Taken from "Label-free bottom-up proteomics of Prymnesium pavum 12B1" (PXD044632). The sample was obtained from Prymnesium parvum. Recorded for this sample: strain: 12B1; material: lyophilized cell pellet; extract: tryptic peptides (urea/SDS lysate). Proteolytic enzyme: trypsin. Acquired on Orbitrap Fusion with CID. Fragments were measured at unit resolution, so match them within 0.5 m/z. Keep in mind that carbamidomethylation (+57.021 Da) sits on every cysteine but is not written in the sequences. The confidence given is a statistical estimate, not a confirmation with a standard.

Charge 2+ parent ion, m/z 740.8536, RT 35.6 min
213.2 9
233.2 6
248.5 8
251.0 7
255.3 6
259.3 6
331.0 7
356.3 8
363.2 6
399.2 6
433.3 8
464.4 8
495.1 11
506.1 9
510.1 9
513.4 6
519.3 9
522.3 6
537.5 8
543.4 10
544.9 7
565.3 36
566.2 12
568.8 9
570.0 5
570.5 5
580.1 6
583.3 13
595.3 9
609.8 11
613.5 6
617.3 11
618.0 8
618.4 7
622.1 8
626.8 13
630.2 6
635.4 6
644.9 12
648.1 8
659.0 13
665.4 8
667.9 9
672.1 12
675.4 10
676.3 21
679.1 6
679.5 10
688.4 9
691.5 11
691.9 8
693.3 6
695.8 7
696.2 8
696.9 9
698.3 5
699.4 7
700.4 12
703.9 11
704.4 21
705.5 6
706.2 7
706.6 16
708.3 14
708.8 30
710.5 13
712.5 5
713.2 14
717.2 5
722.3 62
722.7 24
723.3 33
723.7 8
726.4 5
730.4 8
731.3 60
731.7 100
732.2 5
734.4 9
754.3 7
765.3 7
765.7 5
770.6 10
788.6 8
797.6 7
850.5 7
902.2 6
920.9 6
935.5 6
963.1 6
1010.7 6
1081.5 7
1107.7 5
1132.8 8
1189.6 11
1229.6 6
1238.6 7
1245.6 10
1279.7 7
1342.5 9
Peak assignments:
y6: 676.3
y11: 1189.6
y11^2: 595.3
b4: 464.4
b11^2: 617.3
b12^2 +T: 667.9
y5-18: 543.4
b5-18: 583.3
b6-18: 730.4
b8-18: 902.2
precursor-18^2: 731.7
Assignment: YKGDHFGDEALTK, secure, 98%
PTMs: none
Precursor mass error: -4.6 ppm
Explained intensity: 18%
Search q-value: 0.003
From protein: cGMP-dependent protein kinase (AB1Y20_003056, A0AB34JCB7)
Protein positions: 277-289
Protein's organism: Prymnesium parvum